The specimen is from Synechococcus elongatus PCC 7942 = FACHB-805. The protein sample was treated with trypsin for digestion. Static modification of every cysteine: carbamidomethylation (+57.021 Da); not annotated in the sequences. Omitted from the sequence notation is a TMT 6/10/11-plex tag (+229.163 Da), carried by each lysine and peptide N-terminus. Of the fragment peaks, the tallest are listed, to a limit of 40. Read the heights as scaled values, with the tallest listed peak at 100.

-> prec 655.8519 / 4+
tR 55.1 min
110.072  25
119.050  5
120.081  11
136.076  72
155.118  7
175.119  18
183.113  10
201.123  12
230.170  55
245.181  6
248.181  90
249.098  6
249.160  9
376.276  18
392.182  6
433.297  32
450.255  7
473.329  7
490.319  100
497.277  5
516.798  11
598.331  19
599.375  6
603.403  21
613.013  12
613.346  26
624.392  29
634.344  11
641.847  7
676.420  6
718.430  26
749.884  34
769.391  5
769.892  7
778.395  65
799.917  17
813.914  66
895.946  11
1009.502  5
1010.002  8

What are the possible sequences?
- GKVCEYSTDGAYIDIGGK, probability 0.99

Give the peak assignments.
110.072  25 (none)
119.050  5 (none)
120.081  11 (none)
136.076  72 (immonium Y)
155.118  7 (none)
175.119  18 (none)
183.113  10 (none)
201.123  12 (none)
230.170  55 (cleaved tag)
245.181  6 (none)
248.181  90 (none)
249.098  6 (none)
249.160  9 (none)
376.276  18 (y1)
392.182  6 (internal YID)
433.297  32 (y2)
450.255  7 (none)
473.329  7 (none)
490.319  100 (y3)
497.277  5 (none)
516.798  11 (b5²⁺)
598.331  19 (b6²⁺)
599.375  6 (none)
603.403  21 (y4)
613.013  12 (none)
613.346  26 (none)
624.392  29 (none)
634.344  11 (none)
641.847  7 (b7²⁺)
676.420  6 (none)
718.430  26 (y5)
749.884  34 (b9²⁺)
769.391  5 (b10-H2O²⁺)
769.892  7 (b10-H2O²⁺ M+1)
778.395  65 (b10²⁺)
799.917  17 (none)
813.914  66 (b11²⁺)
895.946  11 (none)
1009.502  5 (b14²⁺)
1010.002  8 (b14²⁺ M+1)

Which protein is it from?
Small ribosomal subunit protein bS1 (rpsA, O33698), residues 33 to 50.